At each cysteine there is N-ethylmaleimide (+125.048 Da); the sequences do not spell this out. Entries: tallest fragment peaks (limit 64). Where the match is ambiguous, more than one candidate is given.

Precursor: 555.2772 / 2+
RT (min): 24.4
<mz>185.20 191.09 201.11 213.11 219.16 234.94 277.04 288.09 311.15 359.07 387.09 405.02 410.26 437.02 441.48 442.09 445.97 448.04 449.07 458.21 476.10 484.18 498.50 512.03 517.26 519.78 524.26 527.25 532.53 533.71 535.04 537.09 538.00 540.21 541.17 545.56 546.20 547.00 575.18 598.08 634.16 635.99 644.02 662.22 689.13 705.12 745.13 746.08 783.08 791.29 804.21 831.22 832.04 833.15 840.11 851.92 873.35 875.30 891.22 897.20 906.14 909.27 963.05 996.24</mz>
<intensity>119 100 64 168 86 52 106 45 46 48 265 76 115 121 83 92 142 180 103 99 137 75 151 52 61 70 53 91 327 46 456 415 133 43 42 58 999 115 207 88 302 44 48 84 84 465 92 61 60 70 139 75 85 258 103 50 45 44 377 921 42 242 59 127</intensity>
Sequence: AFSVAVSEDGK
Assignment confidence: 99%
Elemental formula: C48H76N12O18
Precursor error: -0.2 ppm
Intensity explained: 44%
Cleavages seen: 9 of 10
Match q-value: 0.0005
Order taken from the database: G10-K11
Fragment annotation: y4 at 448.04; y5 at 535.04; y6 at 634.16; y7 at 705.12; y8 at 804.21; y9 at 891.22; y9(2+) at 445.97; y10(2+) at 519.78; b4 at 405.02; b5 at 476.10; b6 at 575.18; b7 at 662.22; b8 at 791.29; b9 at 906.14; y9-H2O at 873.35; b3-H2O at 288.09; b4-H2O at 387.09; a2 at 191.09; p-H2O(2+) at 546.20

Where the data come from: The digest was prepared with trypsin. Instrument = Orbitrap Fusion Lumos; fragmentation = CID. Expect fragment mass errors of up to 0.5 m/z.